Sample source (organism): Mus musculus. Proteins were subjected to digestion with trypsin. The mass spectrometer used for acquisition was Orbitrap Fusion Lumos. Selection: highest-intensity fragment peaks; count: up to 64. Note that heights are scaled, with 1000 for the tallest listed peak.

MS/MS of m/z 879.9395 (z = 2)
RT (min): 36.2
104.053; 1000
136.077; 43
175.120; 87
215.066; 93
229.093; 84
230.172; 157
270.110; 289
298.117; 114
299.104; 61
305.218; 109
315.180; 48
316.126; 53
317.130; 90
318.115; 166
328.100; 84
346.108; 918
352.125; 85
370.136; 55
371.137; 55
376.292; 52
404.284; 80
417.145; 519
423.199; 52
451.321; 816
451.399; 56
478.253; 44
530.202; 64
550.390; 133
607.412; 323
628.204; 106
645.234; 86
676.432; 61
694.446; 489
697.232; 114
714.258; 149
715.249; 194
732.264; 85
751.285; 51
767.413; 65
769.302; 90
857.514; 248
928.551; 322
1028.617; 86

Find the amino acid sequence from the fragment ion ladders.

Taking the precursor at m/z 879.9395 with its charge of 2+, we get a neutral mass of 1757.864 Da.

Take water plus a proton (19.018) as the start and read the y series from the C-terminus:
y1 451.321: +432.303 = K(+304.21)
y2 550.390: +99.069 = V
y3 607.412: +57.022 = G
y4 694.446: +87.034 = S
y5 857.514: +163.068 = Y
y6 928.551: +71.037 = A
From the end of the y ladder to the whole peptide (MH+): 830.32 = a gap that this step does not resolve

b ions, from the N-terminus, starting at a proton (1.007):
b? 215.066: +214.059 = a gap that this step does not resolve
b? 346.108: +131.042 = M
b? 417.145: +71.037 = A
b? 645.234: +228.089 = a mass that would fit M + P, or N + N
b? 732.264: +87.030 = S

Given the precursor mass, the b ion at 732.264 and the y ion at 928.551 break bonds that are 99.06 apart: V

Sequence with mass gaps: [214.059]MA[228.089]SVAYSGVK[TMTpro].

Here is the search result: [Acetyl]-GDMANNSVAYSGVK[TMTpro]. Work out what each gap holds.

214.059: [Acetyl]-GD, 214.059 by calculation
228.089: NN, 228.086 by calculation
The whole peptide comes to 1757.858 Da, against 1757.864 measured.

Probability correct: 99%
Marked peaks: 104.053 [Imm-M] | 136.077 [Imm-Y] | 215.066 [b2] | 229.093 [int(NN)] | 298.117 [int(NNS-18)] | 305.218 [intact tag] | 316.126 [int(NNS)] | 317.130 [int(MAN)] | 318.115 [a3] | 328.100 [b3-18] | 346.108 [b3] | 417.145 [b4] | 451.321 [y1] | 550.390 [y2] | 607.412 [y3] | 628.204 [b6-17] | 645.234 [b6] | 676.432 [y4-18] | 694.446 [y4] | 714.258 [b7-18] | 732.264 [b7] | 857.514 [y5] | 928.551 [y6]